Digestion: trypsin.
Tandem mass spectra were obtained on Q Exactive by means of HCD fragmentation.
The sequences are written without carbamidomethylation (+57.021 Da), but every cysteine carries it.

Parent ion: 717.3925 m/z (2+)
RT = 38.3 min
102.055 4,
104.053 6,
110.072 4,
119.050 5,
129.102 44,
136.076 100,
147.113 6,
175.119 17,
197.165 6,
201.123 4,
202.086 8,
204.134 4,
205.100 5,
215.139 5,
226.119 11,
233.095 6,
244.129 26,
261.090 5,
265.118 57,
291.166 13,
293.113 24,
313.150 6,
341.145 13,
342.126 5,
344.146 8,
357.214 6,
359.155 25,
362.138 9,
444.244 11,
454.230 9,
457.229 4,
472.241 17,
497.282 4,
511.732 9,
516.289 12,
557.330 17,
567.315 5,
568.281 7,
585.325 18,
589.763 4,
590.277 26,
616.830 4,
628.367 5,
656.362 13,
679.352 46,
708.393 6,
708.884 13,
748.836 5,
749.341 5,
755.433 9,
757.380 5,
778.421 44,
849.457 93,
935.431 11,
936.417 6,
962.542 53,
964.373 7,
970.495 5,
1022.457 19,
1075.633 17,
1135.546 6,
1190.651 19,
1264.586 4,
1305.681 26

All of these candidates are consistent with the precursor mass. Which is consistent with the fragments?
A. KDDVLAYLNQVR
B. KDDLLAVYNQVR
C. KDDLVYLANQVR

B
Totals of matched b and y ions: 7 for A, 15 for B and 9 for C.

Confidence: confident, 99%
Peak assignments:
* 136.076 = imm Y
* 175.119 = y1
* 226.119 = b2-H2O
* 244.129 = b2
* 341.145 = b3-H2O
* 342.126 = b3-NH3
* 344.146 = internal DDL
* 359.155 = b3
* 444.244 = a4
* 454.230 = b4-H2O
* 457.229 = internal DDLL
* 472.241 = b4
* 516.289 = y4
* 557.330 = a5
* 567.315 = b5-H2O
* 585.325 = b5
* 628.367 = a6
* 656.362 = b6
* 679.352 = y5
* 708.884 = p-NH3^2+
* 755.433 = b7
* 778.421 = y6
* 849.457 = y7
* 962.542 = y8
* 1075.633 = y9
* 1190.651 = y10
* 1305.681 = y11